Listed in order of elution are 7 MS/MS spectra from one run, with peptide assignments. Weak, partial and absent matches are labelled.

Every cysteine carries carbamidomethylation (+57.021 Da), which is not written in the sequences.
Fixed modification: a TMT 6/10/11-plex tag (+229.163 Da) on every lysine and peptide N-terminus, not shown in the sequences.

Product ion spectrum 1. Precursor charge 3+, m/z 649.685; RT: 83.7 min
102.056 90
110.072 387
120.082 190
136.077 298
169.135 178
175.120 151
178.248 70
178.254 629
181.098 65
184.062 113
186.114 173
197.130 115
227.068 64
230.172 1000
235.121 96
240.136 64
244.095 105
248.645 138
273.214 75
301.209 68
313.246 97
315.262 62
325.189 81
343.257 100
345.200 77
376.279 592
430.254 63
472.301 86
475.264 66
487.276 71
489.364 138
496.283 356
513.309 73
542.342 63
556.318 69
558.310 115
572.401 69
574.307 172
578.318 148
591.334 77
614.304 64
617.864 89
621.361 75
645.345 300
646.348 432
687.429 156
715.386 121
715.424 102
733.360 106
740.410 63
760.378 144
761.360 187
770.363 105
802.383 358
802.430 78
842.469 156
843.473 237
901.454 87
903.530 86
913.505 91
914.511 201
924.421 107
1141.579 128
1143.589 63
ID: GSAEIDFVVDDGHK
Confidence: 60%
Not ruled out: none of these, probability 40%
Interpreted peaks:
102.056  imm. E
110.072  imm. H
120.082  imm. F
230.172  tag ion
376.279  y1
574.307  b4
802.430  b6

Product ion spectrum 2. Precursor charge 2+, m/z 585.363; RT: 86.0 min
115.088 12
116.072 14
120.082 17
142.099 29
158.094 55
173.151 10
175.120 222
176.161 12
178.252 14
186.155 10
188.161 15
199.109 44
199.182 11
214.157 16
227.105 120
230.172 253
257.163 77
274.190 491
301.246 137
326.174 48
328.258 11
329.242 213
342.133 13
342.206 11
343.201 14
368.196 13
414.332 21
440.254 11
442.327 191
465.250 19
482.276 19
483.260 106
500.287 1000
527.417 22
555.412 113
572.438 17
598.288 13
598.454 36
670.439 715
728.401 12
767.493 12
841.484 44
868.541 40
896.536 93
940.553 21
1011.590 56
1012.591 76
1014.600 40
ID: VLLDPEVR
Confidence: 99%
Modifications: only the fixed ones | Formula: C50[13C]4H93N12[15N]O15 | Matched intensity: 90%
Interpreted peaks:
158.094  y1-NH3
175.120  y1
199.109  PE-CO internal
227.105  PE internal
230.172  tag ion
257.163  y2-NH3
274.190  y2
301.246  a1
326.174  LDP internal
329.242  b1
342.133  DPE internal
342.206  LLD internal
414.332  a2
442.327  b2
482.276  y4-H2O
483.260  y4-NH3
500.287  y4
527.417  a3
555.412  b3
598.288  y5-NH3
670.439  b4
728.401  y6
767.493  b5
841.484  y7
868.541  a6
896.536  b6

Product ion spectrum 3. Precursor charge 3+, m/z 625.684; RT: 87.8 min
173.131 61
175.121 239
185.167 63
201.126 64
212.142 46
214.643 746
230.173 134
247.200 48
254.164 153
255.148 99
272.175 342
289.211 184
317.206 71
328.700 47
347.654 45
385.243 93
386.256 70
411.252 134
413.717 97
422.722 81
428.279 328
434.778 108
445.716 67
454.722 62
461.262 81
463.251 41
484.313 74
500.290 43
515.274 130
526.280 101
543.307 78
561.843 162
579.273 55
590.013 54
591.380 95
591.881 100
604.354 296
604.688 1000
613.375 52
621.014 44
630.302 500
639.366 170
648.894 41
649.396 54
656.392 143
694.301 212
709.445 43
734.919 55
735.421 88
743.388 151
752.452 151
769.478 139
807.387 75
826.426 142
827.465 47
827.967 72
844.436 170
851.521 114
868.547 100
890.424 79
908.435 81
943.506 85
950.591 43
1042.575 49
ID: SM(+15.99)DDLTVVILDRPR
Confidence: 99%
Modifications: oxidation on M2 | Formula: C77[13C]4H140N21[15N]O26S | Matched intensity: 71%
Interpreted peaks:
173.131  TV-CO internal
175.121  y1
201.126  TV internal
214.643  y3^2+
230.173  tag ion
254.164  y2-H2O
255.148  y2-NH3
272.175  y2
289.211  a1
317.206  b1
328.700  y5^2+
385.243  y6^2+
411.252  y3-NH3
428.279  y3
434.778  y7^2+
484.313  y8^2+
515.274  b3-CH4SO
526.280  y4-NH3
543.307  y4
579.273  b3
591.380  y10^2+
591.881  y10^2+ 13C
604.354  precursor-CH4SO^3+
630.302  b4-CH4SO
639.366  y5-NH3
648.894  y11^2+
649.396  y11^2+ 13C
656.392  y5
694.301  b4
743.388  b5-CH4SO
752.452  y6-NH3
769.478  y6
807.387  b5
844.436  b6-CH4SO
851.521  y7-NH3
868.547  y7
890.424  b6-H2O
908.435  b6
943.506  b7-CH4SO
950.591  y8-NH3
1042.575  b8-CH4SO

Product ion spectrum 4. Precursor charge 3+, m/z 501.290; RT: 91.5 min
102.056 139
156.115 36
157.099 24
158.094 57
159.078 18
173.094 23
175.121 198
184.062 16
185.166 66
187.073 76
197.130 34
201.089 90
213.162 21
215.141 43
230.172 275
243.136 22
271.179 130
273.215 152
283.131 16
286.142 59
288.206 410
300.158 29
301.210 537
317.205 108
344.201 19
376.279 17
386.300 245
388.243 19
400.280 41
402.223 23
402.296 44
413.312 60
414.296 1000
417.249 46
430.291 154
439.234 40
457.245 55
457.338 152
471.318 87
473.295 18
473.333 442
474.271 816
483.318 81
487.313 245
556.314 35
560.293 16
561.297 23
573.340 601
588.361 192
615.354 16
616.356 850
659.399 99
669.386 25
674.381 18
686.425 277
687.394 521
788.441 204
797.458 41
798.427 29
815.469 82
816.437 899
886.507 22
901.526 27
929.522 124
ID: SLGEAELVGELR
Confidence: 99%
Modifications: only the fixed ones | Formula: C62[13C]4H113N16[15N]O22 | Matched intensity: 70%
Interpreted peaks:
102.056  imm. E
157.099  VG internal
158.094  y1-NH3
159.078  GE-CO internal
173.094  EA-CO internal
175.121  y1
185.166  LV-CO internal
187.073  GE internal
201.089  EA internal
213.162  LV internal
215.141  EL-CO internal
230.172  tag ion
243.136  EL internal
271.179  y2-NH3
286.142  VGE internal
288.206  y2
300.158  LGE internal
317.205  b1
402.296  a2
417.249  y3
430.291  b2
457.245  y4-NH3
474.271  y4
487.313  b3
556.314  y5-NH3
573.340  y5
588.361  a4
616.356  b4
659.399  a5
669.386  b5-H2O
686.425  y6
687.394  b5
788.441  a6
797.458  y7-H2O
798.427  b6-H2O
815.469  y7
816.437  b6
886.507  y8
901.526  a7
929.522  b7

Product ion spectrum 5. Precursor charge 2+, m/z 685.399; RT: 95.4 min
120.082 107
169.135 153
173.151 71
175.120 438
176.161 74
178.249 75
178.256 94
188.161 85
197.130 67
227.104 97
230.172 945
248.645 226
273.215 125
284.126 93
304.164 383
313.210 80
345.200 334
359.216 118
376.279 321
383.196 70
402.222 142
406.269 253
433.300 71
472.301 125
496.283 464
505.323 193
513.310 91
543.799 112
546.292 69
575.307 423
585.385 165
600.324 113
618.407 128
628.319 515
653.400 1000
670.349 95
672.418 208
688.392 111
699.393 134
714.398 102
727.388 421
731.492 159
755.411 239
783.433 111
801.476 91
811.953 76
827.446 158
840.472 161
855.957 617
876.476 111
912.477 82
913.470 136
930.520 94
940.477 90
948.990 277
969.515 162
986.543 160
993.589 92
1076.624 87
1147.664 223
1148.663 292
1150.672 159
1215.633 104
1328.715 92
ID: M(+15.99)FDLLEK
Confidence: 90%
Modifications: oxidation on M1 | Formula: C57[13C]8H106N10[15N]2O17S | Matched intensity: 33%
Interpreted peaks:
120.082  imm. F
230.172  tag ion
376.279  y1
496.283  a2
505.323  y2
575.307  b3-CH4SO
618.407  y3
653.400  precursor-CH4SO^2+
688.392  b4-CH4SO
731.492  y4
801.476  b5-CH4SO
930.520  b6-CH4SO
993.589  y6

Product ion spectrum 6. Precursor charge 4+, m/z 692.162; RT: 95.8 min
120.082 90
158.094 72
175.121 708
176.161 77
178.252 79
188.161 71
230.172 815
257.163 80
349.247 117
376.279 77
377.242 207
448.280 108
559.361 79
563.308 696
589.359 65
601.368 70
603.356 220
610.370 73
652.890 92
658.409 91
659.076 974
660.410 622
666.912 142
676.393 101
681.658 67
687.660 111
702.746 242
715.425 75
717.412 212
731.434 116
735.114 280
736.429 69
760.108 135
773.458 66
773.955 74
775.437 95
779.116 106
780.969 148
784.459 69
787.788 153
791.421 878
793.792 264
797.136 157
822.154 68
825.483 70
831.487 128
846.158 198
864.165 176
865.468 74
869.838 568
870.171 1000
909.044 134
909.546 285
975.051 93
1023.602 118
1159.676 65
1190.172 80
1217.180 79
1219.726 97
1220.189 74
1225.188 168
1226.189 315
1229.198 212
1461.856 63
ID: FADLDGKVEISKDTATLVR
Confidence: 99%
Modifications: only the fixed ones | Formula: C115[13C]12H212N27[15N]3O37 | Matched intensity: 65%
Interpreted peaks:
120.082  imm. F
158.094  y1-NH3
175.121  y1
230.172  tag ion
257.163  y2-NH3
349.247  a1
377.242  b1
448.280  b2
559.361  y5
563.308  b3
601.368  y9-H2O^2+
603.356  b7^2+
610.370  y9^2+
652.890  b8^2+
659.076  y14^3+
660.410  y6
666.912  y10^2+
676.393  b4
687.660  precursor-H2O^4+
702.746  b13^3+
717.412  b9^2+
731.434  y11^2+
735.114  y16^3+
736.429  b14^3+
760.108  b15^3+
773.458  y17^3+
773.955  b10^2+
775.437  y7
780.969  y12^2+
791.421  b5
793.792  b16^3+
797.136  y18^3+
831.487  b17^3+
1159.676  y17^2+
1219.726  y9
1461.856  y11

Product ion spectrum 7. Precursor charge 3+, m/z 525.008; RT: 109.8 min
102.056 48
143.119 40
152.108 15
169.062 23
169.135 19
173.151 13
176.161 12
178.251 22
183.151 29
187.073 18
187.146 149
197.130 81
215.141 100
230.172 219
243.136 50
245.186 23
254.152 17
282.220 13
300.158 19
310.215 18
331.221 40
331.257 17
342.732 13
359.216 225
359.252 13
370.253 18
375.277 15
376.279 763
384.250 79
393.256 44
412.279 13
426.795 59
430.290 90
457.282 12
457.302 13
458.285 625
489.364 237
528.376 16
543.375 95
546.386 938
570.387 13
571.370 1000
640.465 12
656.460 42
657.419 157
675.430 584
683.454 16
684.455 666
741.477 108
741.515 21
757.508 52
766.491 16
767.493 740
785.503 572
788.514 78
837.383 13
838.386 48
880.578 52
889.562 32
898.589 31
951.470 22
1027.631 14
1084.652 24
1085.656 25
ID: EVILTIEGLK
Confidence: 99%
Modifications: only the fixed ones | Formula: C67[13C]8H131N13[15N]2O20 | Matched intensity: 91%
Interpreted peaks:
102.056  imm. E
169.062  EG-H2O internal
187.073  EG internal
187.146  LT-CO internal
197.130  LT-H2O internal
215.141  LT internal
230.172  tag ion
243.136  IE internal
245.186  y2^2+
300.158  IEG internal
331.221  a1
359.216  b1
359.252  y1-NH3
376.279  y1
430.290  a2
458.285  b2
489.364  y2
528.376  y3-H2O
543.375  a3
546.386  y3
571.370  b3
656.460  a4
657.419  y4-H2O
675.430  y4
684.455  b4
757.508  a5
767.493  b5-H2O
785.503  b5
788.514  y5
880.578  b6-H2O
889.562  y6
898.589  b6
1027.631  b7
1084.652  b8
1085.656  b8 13C

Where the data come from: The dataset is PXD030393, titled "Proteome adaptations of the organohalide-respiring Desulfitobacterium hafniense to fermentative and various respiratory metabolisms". Material from Desulfitobacterium hafniense DCB-2 was analysed. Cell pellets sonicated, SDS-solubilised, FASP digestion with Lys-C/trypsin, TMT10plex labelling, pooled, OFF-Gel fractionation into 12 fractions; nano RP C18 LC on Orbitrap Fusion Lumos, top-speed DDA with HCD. Sample conditions: strain: DCB-2; material: cells; extract: OFF-Gel peptide fraction; fraction: 01. Peptides were produced with trypsin as the protease. The mass spectrometer used was Orbitrap Fusion Lumos, with HCD as the fragmentation method.